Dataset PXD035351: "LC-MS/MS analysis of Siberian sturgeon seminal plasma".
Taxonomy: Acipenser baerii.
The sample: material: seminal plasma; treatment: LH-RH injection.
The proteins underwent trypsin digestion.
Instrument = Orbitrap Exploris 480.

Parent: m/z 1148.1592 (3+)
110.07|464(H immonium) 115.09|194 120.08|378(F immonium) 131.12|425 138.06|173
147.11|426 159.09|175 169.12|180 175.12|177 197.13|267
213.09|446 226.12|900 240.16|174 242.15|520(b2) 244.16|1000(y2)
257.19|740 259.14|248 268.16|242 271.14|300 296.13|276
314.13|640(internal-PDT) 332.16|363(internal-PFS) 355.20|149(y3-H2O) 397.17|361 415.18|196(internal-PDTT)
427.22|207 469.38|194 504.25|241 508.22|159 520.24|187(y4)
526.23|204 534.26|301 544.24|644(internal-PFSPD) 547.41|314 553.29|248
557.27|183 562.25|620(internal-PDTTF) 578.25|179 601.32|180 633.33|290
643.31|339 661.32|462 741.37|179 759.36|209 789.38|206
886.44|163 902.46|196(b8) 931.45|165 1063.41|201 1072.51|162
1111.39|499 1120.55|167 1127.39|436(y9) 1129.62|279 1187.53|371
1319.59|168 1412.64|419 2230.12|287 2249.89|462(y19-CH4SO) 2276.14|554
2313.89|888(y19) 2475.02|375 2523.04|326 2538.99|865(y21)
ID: IQPDTTFVPQPFSPDMFHLDPDMC[+45.9877]DM[+15.9949]EPK with an M+2 precursor
ID confidence: doubtful
Alternative assignments: IQPDTTFVPQPFSPDM[+15.9949]FHLDPDMC[+45.9877]DMEPK with an M+2 precursor, doubtful; IQPDTTFVPQPFSPDMFHLDPDM[+15.9949]C[+45.9877]DMEPK with an M+2 precursor, doubtful
Positional isomers that this scan does not fully resolve.